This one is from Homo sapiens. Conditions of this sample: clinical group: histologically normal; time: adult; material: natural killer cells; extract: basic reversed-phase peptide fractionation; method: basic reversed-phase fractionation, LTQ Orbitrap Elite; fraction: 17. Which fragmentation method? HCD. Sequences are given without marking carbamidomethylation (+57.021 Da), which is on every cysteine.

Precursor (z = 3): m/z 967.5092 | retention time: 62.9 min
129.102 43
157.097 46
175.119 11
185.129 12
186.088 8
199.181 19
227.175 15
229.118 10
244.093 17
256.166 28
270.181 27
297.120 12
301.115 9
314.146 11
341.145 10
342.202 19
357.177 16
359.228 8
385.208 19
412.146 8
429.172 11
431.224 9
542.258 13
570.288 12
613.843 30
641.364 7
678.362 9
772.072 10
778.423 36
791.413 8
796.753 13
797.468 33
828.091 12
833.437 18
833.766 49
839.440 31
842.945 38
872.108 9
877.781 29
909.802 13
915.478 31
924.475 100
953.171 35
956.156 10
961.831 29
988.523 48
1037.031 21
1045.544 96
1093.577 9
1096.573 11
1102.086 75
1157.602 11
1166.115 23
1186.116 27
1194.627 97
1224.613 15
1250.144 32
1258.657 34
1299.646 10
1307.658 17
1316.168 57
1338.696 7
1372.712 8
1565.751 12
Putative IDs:
1. (+43.01)-LLDQGQLNKYESLELCRPVLQQGR	99%
Modifications: carbamylation on the N-terminus | Elemental formula: C124H206N38O40S | Theoretical neutral mass: 2899.4974 Da | Error: +2.9 ppm | Source protein: Clathrin heavy chain 1 (CLTC, Q00610) | Neutral mass: 2899.506 Da | Order taken from the database: S12-L13, L15-R17, P18-G23
Identified fragments: 129.10 (a1) | 157.10 (b1) | 175.12 (y1) | 186.09 (internal QG) | 229.12 (internal LD) | 244.09 (internal DQ) | 270.18 (b2) | 301.12 (internal DQG) | 314.15 (internal QGQ) | 357.18 (internal LDQ) | 385.21 (b3) | 429.17 (internal DQGQ) | 570.29 (b5) | 613.84 (y10^2+) | 678.36 (y11^2+) | 778.42 (y13^2+) | 797.47 (y7) | 839.44 (y21^3+) | 842.95 (y14^2+) | 877.78 (y22^3+) | 915.48 (y15-18^2+) | 924.48 (y15^2+) | 961.83 (p-17^3+) | 988.52 (y16^2+) | 1037.03 (y17-17^2+) | 1045.54 (y17^2+) | 1093.58 (y18-17^2+) | 1096.57 (y9-17) | 1102.09 (y18^2+) | 1157.60 (y19-17^2+) | 1166.12 (y19^2+) | 1186.12 (y20-17^2+) | 1194.63 (y20^2+) | 1250.14 (y21-17^2+) | 1258.66 (y21^2+) | 1307.66 (y22-17^2+) | 1316.17 (y22^2+) | 1338.70 (y11-17) | 1372.71 (y23^2+)